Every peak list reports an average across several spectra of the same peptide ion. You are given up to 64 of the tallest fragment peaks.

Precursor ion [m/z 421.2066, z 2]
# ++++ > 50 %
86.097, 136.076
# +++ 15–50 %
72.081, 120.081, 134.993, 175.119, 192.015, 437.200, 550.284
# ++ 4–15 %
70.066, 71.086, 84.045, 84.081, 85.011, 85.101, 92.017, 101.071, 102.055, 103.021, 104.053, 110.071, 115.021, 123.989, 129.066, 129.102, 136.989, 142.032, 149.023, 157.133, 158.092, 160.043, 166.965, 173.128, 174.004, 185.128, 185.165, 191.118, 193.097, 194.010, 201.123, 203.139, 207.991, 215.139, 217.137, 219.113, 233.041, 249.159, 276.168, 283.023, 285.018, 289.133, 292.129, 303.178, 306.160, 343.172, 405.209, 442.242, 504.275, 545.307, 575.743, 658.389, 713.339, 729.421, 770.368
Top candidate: AGYLMMR, confident
Formula: C36H60N10O9S2 | Matched intensity: 45% | Protein: Peptidyl-lysine N-acetyltransferase PatZ (patZ, P76594) | Position in protein: 27-33 | Protein's organism: Escherichia coli | Residues the ladder does not order: none
Fragment matches:
- y1, 175.119
- y2, 306.160
- y3, 437.200
- y4, 550.284
- y6, 770.368
- b2, 129.066
- b3, 292.129
- b4, 405.209
- y1-NH3, 158.092
- y2-NH3, 289.133
- a2, 101.071
- imm L/I, 86.097
- imm M, 104.053
- imm Y, 136.076

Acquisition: Derived from Escherichia coli. Precursors were fragmented using HCD.